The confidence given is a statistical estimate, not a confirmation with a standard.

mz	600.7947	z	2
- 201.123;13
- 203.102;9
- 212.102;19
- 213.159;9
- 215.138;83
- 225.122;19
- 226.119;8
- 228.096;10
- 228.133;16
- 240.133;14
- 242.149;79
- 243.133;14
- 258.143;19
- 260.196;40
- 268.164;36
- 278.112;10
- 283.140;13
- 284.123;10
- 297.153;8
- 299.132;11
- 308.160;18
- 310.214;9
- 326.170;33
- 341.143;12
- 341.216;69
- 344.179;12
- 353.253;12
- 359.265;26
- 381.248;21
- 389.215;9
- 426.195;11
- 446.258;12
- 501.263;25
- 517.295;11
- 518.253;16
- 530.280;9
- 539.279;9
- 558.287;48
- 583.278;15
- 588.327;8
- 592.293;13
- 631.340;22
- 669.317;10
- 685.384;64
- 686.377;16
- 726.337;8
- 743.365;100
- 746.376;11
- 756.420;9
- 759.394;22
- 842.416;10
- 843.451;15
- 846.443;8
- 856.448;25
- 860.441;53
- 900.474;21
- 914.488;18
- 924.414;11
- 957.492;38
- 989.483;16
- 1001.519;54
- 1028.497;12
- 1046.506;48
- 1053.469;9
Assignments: y3+ +VDR 389.215; y4+ +E 518.253; y5+ +L 631.340; y6+ +Q 759.394; y7+ +T 860.441; y8+ +E 989.483; y9+ +G 1046.506; b3+ +GPG 212.102; b4+ +E 341.143; y9-H2O+ 1028.497
Putative peptide: GPGETQLEVDR 0.99
PTMs: none
Chemical formula: C49H81N15O20
Precursor mass error: -2.8 ppm
Measured neutral mass: 1199.575 Da
Residues the ladder does not order: G1-P2, V9-R11

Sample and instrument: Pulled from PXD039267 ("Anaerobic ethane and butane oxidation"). Cell pellets washed in PBS, lysed in 5% SDS with DTT, alkylated with iodoacetamide, S-Trap digestion; nanoLC-MS/MS on Q Exactive HF-X; searched against closed MAGs in Proteome Discoverer. Sample conditions: organism: enrichment culture dominated by Candidatus Alkanivorans nitratireducens; material: enrichment culture cells; treatment: butane and nitrate; time: Phase 2 (nitrite reduction after nitrate depletion); setting: anaerobic bioreactor. The peptides result from digestion with trypsin. Fragmentation = HCD.